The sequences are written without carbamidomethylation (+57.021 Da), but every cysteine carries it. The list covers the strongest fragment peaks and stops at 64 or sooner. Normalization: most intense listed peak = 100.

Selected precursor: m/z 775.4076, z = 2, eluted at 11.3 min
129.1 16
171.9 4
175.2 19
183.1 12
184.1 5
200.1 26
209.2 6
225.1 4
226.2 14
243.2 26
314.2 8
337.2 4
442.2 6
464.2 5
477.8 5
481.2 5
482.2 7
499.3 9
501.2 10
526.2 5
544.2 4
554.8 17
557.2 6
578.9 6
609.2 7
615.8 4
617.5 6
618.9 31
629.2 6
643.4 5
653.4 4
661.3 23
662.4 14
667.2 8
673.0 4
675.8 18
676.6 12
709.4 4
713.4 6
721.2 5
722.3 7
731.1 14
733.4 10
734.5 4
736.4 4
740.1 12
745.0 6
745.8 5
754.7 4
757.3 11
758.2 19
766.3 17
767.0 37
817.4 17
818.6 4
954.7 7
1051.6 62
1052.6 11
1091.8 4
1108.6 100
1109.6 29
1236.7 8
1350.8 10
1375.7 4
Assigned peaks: 1108.6: y10; 1051.6: y9; 618.9: y11^2; 1109.6: y10 iso1; 200.1: b2; 661.3: y6; 175.2: y1; 675.8: y12^2; 766.3: p-18^2; 554.8: y10^2; 817.4: y7; 183.1: b2-17; 740.1: y13^2; 1052.6: y9 iso1; 733.4: b7; 1350.8: y12; 501.2: y5; 499.3: b5; 314.2: b3; 1236.7: y11; 482.2: b5-17; 442.2: b4; 481.2: b5-18; 477.8: y8^2; 643.4: y6-18; 734.5: b7 iso1; 818.6: y7 iso1; 1375.7: b13
Match: AQNKGPHK(fo)CGGVLR - 0.90
Modified residues: formylation on K8 | Chemical formula: C64H108N24O19S | Calculated mass: 1548.7943 Da | Matched intensity: 61% | Neutral mass: 1548.801 Da

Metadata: The sample was prepared from Sus scrofa domesticus. The study asks which proteins in seminal plasma extracellular vesicles relate to sperm motility in boars. Eight Duroc boars were split into high and low sperm motility groups (four each), and vesicle proteomes were compared by label-free LC-MS/MS alongside whole-transcriptome sequencing. Sample details: strain: Duroc; material: seminal plasma extracellular vesicles; method: nano-LC C18, Orbitrap Fusion Lumos, positive mode, data-dependent acquisition. Proteolytic enzyme: trypsin. The peptide ions were fragmented by HCD. Expect fragment mass errors of up to 0.5 m/z.